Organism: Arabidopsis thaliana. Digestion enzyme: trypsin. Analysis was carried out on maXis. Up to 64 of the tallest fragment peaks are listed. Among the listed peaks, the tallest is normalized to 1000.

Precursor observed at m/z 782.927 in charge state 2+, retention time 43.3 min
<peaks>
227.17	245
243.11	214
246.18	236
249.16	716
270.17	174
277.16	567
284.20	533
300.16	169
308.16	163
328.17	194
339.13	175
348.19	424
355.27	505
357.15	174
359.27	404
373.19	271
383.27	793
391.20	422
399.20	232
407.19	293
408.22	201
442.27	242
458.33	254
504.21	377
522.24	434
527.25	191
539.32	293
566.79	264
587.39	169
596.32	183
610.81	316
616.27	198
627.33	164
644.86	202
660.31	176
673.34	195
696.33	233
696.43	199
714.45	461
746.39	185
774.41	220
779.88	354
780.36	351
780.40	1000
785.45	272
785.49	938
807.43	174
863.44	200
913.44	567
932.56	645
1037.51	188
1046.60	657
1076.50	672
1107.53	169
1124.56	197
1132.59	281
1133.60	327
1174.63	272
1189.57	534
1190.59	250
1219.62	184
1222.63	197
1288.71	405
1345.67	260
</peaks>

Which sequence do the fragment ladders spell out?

A precursor at m/z 782.927 with charge 2+ means a neutral mass of 1563.839 Da.

Reading from the C-terminal end, the y series starts at water plus a proton (19.018):
y2 246.18: +227.16 = possibly K + V
y3 359.27: +113.09 = L/I
y4 458.33: +99.06 = V
y6 714.45: +256.12 = tentatively Q + Q
y7 785.49: +71.04 = A
y8 932.56: +147.07 = F
y9 1046.60: +114.04 = N
y11 1288.71: +242.11 = possibly E + L/I, or N + Q
End of the y ladder to MH+: 276.14 = possibly L/I + Y

Reading the b ions from the N-terminus, with a proton (1.007) as the start:
b2 277.16: +276.15 = possibly L/I + Y
b3 391.20: +114.04 = N
b(n) 780.36: +389.16 = a gap (residues unknown)
b(n) 1107.53: +327.17 = a gap (residues unknown)

Joining the ladders at b 391.20 and y 1046.60: 128.05 = Q

What the steps support is <gap 276.15>NQNFA<gap 256.12>VL<gap 227.16>; they leave the rest open. Each L may be isoleucine.

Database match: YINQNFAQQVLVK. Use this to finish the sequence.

276.15 = YI (calculated 276.147)
256.12 = QQ (calculated 256.117)
227.16 = VK (calculated 227.163)
The peptide's calculated mass is 1563.841 Da.

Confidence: 99%
Identified fragments:
y2: 246.18
a2: 249.16
b2: 277.16
internal-NQN: 357.15
y3: 359.27
b3-H2O: 373.19
b3: 391.20
y4: 458.33
b5-NH3: 616.27
y11++: 644.86
y6: 714.45
prec-NH3++: 774.41
b6: 780.36
y7: 785.49
y8: 932.56
y9: 1046.60
b9: 1107.53
b10-NH3: 1189.57
y11: 1288.71